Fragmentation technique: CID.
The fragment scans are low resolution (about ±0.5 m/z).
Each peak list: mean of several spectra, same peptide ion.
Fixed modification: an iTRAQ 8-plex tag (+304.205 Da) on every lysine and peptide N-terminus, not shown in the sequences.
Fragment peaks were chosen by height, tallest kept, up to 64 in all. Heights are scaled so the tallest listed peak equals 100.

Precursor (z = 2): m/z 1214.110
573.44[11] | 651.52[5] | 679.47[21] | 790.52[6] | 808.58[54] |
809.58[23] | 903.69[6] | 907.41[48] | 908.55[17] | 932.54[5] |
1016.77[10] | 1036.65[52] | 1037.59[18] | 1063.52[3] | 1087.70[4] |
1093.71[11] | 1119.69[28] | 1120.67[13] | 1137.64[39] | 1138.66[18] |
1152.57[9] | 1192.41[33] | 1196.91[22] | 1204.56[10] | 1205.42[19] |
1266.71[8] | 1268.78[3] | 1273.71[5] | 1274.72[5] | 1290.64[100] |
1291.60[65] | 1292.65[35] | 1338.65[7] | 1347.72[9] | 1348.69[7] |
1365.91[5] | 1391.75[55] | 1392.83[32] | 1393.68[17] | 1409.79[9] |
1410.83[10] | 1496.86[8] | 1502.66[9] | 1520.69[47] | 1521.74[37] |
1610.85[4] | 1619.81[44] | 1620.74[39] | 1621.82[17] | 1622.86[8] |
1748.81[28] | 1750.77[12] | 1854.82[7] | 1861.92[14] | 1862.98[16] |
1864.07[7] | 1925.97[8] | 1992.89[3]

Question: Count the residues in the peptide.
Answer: Residues: 20.

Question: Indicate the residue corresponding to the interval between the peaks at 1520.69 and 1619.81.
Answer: Difference 99.12, in line with valine (V) (residue mass 99.07).

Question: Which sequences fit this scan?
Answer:
#1 NFLEVETPMMNMIAGGAAAR, 99%

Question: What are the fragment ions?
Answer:
573.44	y7
651.52	a3
679.47	b3
790.52	b4-H2O
808.58	b4
809.58	b4 iso1
907.41	b5
908.55	b5 iso1
1036.65	b6
1037.59	b6 iso1
1119.69	b7-H2O
1137.64	b7
1138.66	b7 iso1
1205.42	p-H2O++
1273.71	y13-NH3
1274.72	y13-NH3 iso1
1290.64	y13
1291.60	y13 iso1
1347.72	b9-H2O
1365.91	b9
1391.75	y14
1392.83	y14 iso1
1496.86	b10
1502.66	y15-H2O
1520.69	y15
1521.74	y15 iso1
1610.85	b11
1619.81	y16
1620.74	y16 iso1
1748.81	y17
1854.82	b13
1861.92	y18
1862.98	y18 iso1
1925.97	b14

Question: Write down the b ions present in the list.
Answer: b3, b4, b5, b6, b7, b9, b10, b11, b13 and b14.

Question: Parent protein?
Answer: Lysine--tRNA ligase, cytoplasmic (At3g11710, Q9ZPI1), residues 298 to 317.